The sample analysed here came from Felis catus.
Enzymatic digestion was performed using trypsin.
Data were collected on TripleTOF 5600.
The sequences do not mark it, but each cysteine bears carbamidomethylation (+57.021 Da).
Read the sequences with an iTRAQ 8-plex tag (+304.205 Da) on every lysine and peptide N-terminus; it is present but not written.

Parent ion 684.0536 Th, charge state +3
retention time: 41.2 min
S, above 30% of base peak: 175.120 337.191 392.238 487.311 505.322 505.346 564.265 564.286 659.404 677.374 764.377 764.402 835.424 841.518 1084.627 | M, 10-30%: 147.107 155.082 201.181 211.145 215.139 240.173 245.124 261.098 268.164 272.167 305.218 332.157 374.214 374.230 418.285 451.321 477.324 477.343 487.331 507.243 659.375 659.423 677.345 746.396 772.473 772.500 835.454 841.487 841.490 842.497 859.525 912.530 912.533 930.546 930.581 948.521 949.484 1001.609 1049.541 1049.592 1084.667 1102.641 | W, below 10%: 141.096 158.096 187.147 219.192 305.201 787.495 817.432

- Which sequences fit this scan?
  SLPGLSAATLASLGGTSSR (confident)

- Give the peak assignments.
  PG internal: 155.082
y1: 175.120
LP internal: 211.145
TL internal: 215.139
y2-NH3: 245.124
LPG internal: 268.164
y3-NH3: 332.157
b1: 392.238
a2: 477.343
b2-H2O: 487.311
b2: 505.322
y5: 507.243
y6: 564.265
b4: 659.404
y7: 677.345
y8: 764.402
b5: 772.500
y9-H2O: 817.432
y9: 835.424
b6-H2O: 841.518
b6: 859.525
b7-H2O: 912.533
b7: 930.546
y10: 948.521
b8: 1001.609
y11: 1049.541
b9-H2O: 1084.627
b9: 1102.641

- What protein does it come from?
  LRR binding FLII interacting protein 1 (LRRFIP1, A0ABI7WZS2), residues 259 to 277.

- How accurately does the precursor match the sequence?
  Calculation gives m/z 684.0530, hence an error of +0.8 ppm.

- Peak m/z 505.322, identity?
  It is b2 at m/z 505.322: the first 2 residues (SL), charge 1+.

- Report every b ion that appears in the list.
  b1, b2, b4, b5, b6, b7, b8 and b9.